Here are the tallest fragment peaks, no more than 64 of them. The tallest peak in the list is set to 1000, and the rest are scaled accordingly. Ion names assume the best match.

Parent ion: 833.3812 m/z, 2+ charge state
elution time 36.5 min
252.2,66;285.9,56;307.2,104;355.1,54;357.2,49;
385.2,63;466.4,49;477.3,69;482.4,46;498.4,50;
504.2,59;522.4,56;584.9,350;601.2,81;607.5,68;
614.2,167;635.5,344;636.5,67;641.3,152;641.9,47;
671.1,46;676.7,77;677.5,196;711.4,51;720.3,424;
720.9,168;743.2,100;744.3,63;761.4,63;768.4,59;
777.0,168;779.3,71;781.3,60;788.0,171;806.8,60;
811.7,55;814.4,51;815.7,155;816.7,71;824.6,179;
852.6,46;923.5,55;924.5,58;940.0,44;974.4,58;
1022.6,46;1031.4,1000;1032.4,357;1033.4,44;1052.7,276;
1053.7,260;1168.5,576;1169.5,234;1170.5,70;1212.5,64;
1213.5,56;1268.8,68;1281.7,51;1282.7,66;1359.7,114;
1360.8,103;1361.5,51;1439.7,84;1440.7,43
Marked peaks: y8 at 1031.4, y9 at 1168.5, y12 2+ at 720.3, y8 isotope at 1032.4, y9 2+ at 584.9, b6 at 635.5, b10 at 1052.7, y9 isotope at 1169.5, precursor-H2O 2+ at 824.6, y13 2+ at 777.0, y4 at 614.2, y10 2+ at 641.3, b12 at 1359.7, y2 at 307.2, b12 isotope at 1360.8, y5 at 743.2, y12 at 1439.7, a6 at 607.5, b6 isotope at 636.5, b11 at 1212.5, b4 at 385.2, y5 isotope at 744.3, y7 at 974.4, b11 isotope at 1213.5, b9 at 923.5, y10 at 1281.7, y6 at 814.4, b5 at 498.4, a4 at 357.2, b8 at 852.6, y12 isotope at 1440.7
Putative peptide: ILSALHGC(+57.02)AEC(+57.02)FC(+57.02)K [very strong]
Chemical formula: C70H112N20O21S3 | Calculated monoisotopic mass: 1664.7473 Da | Matched intensity: 68% | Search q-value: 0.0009 | Protein's organism: Acanthamoeba castellanii | Order not shown by the fragments: S3-A4, C13-K14

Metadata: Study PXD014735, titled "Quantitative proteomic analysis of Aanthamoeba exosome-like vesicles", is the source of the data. The sample originates from Acanthamoeba castellanii. Conditions of this sample: strain: ATCC 30010; material: extracellular vesicles from culture supernatant; medium: PYG medium (proteose peptone yeast extract glucose); extract: exosome-like vesicle protein, trypsin digest, desalted. Proteins were digested with trypsin. These are CID spectra acquired on LTQ Orbitrap. MS2 resolution: low (0.5 m/z tolerance).